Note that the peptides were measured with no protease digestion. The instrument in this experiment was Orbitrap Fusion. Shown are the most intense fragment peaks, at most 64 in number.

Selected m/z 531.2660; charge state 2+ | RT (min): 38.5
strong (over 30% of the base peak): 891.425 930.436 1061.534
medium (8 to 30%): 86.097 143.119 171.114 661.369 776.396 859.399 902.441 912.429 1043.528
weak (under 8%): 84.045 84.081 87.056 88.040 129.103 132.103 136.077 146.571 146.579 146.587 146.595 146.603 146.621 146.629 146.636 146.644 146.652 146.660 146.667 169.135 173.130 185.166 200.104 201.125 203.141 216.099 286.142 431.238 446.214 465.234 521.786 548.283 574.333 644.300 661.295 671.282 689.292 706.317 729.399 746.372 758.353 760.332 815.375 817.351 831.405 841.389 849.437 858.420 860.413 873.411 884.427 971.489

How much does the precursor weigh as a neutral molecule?
The neutral mass is 1060.517 Da, from (m/z − 1.00728) × 2.

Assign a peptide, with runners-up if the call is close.
  GLDDSRNTAL: 99%

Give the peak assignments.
{"immonium L/I": 86.097, "immonium N": 87.056, "immonium D": 88.040, "y1": 132.103, "a2": 143.119, "b2": 171.114, "y2": 203.141, "internal-NT": 216.099, "b3": 286.142, "y8^2": 446.214, "y5": 574.333, "b6": 644.300, "y6": 661.369, "b7": 758.353, "y7": 776.396, "a8": 831.405, "b8-H2O": 841.389, "b8": 859.399, "y8-H2O": 873.411, "y8": 891.425, "a9": 902.441, "b9-H2O": 912.429, "b9": 930.436, "precursor": 1061.534}

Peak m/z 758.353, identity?
Identity of m/z 758.353: b7 - the first 7 residues (GLDDSRN), charge 1+.

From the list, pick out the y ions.
y1, y2, y5, y6, y7 and y8.

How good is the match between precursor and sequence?
We calculate m/z 531.2647, so the error is +2.4 ppm.